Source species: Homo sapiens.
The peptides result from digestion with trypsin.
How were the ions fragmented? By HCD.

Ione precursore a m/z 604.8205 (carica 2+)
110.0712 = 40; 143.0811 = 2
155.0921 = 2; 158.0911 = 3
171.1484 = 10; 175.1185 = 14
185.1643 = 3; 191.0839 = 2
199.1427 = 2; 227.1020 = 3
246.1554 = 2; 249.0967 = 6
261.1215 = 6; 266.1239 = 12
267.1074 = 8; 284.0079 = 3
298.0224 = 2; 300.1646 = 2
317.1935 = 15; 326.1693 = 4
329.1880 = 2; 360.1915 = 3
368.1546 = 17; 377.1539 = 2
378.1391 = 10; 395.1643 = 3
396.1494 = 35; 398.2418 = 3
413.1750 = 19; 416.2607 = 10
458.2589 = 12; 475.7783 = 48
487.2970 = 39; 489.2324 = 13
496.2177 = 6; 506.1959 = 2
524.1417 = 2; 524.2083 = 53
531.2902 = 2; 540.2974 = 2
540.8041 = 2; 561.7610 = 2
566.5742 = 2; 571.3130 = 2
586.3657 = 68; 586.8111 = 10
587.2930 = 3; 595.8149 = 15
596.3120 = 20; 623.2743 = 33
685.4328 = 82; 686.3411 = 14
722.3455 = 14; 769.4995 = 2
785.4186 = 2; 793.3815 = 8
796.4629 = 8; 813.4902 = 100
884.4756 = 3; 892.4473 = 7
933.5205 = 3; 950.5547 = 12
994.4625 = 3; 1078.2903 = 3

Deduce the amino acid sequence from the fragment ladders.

With a charge of 2+, the precursor at m/z 604.8205 amounts to 1207.626 Da as a neutral molecule.

y series, C-terminal end first, starting from the mass of water plus a proton (19.018):
y1 175.1185: +156.1007 = R
y2 246.1554: +71.0369 = A
y3 317.1935: +71.0381 = A
y4 416.2607: +99.0672 = V
y5 487.2970: +71.0363 = A
y6 586.3657: +99.0687 = V
y7 685.4328: +99.0671 = V
y8 813.4902: +128.0574 = Q
y9 950.5547: +137.0645 = H
What is left from the last y ion to MH+: 258.08 = possibly E + E

b-ion series, N-terminus onward, starting at 1.007 (a proton):
b? 396.1494: +395.1421 = a gap of unknown composition
b? 524.2083: +128.0589 = Q
b? 623.2743: +99.0660 = V
b? 722.3455: +99.0712 = V
b? 793.3815: +71.0360 = A
b? 892.4473: +99.0658 = V
MH+ less water exceeds the last b ion by 298.18, corresponding to a gap of unknown composition

That gives {258.08}HQVVAVAAR; these steps do not settle the rest.

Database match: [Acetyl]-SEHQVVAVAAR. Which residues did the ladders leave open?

258.08 Da is [Acetyl]-SE, whose residues add up to 258.085.
Calculated mass 1207.631 Da; observed 1207.626 Da.

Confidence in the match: 99%
Identified fragments:
- 110.0712: immonium H
- 143.0811: internal AA
- 158.0911: y1-NH3+
- 171.1484: internal VV-CO
- 175.1185: y1+
- 199.1427: internal VV
- 246.1554: y2+
- 249.0967: internal EH-H2O
- 266.1239: internal HQ
- 267.1074: internal EH
- 300.1646: y3-NH3+
- 317.1935: y3+
- 368.1546: a3+
- 377.1539: internal EHQ-H2O
- 378.1391: b3-H2O+
- 395.1643: internal EHQ
- 396.1494: b3+
- 398.2418: internal QVVA
- 416.2607: y4+
- 475.7783: y9++
- 487.2970: y5+
- 506.1959: b4-H2O+
- 524.2083: b4+
- 531.2902: y10-H2O++
- 540.2974: y10++
- 540.8041: y10++ 13C
- 586.3657: y6+
- 595.8149: precursor-H2O++
- 596.3120: precursor-NH3++
- 623.2743: b5+
- 685.4328: y7+
- 722.3455: b6+
- 793.3815: b7+
- 796.4629: y8-NH3+
- 813.4902: y8+
- 892.4473: b8+
- 933.5205: y9-NH3+
- 950.5547: y9+